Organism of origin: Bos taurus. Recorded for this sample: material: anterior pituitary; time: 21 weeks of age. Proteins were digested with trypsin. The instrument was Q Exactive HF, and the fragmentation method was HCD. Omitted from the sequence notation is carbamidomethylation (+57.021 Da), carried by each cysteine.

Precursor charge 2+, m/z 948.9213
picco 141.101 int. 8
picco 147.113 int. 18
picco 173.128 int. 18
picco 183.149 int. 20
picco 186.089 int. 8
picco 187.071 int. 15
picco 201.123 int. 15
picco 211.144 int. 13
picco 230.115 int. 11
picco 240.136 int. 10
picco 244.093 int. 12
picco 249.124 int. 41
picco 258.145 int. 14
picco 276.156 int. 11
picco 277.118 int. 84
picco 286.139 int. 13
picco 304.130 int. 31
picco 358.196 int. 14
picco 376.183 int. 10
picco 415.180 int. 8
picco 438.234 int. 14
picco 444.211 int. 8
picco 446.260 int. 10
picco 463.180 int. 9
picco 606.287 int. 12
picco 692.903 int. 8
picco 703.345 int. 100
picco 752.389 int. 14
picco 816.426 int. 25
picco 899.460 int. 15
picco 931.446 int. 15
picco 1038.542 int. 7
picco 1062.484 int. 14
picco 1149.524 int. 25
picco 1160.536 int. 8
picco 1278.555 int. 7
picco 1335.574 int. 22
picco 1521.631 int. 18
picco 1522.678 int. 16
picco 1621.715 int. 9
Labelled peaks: 147.113 (y_1 +K) | 276.156 (y_2 +E) | 446.260 (y_4 +GL) | 606.287 (y_5 +C) | 703.345 (y_6 +P) | 816.426 (y_7 +L) | 931.446 (y_8 +D) | 1062.484 (y_9 +M) | 1149.524 (y_10 +S) | 1278.555 (y_11 +E) | 1335.574 (y_12 +G) | 1521.631 (y_14 +GE) | 277.118 (b_2 +FE) | 376.183 (b_3 +V) | 1621.715 (b_15) | 258.145 (y_2-H2O) | 249.124 (a_2) | 183.149 (internal LP-CO) | 187.071 (internal GE) | 211.144 (internal LP) | 244.093 (internal GEG) | 286.139 (internal EVG) | 415.180 (internal EVGE)
Candidate sequences:
* FEVGEGESMDLPCGLEK | 99%
PTMs: only the fixed ones
Precursor error: -0.0 ppm
Source protein: Peptidyl-prolyl cis-trans isomerase FKBP4 (FKBP4, Q9TRY0)
Position in protein: 190-206
Taxon: Bos taurus
Order taken from the database: F1-E2, G4-E5, G14-L15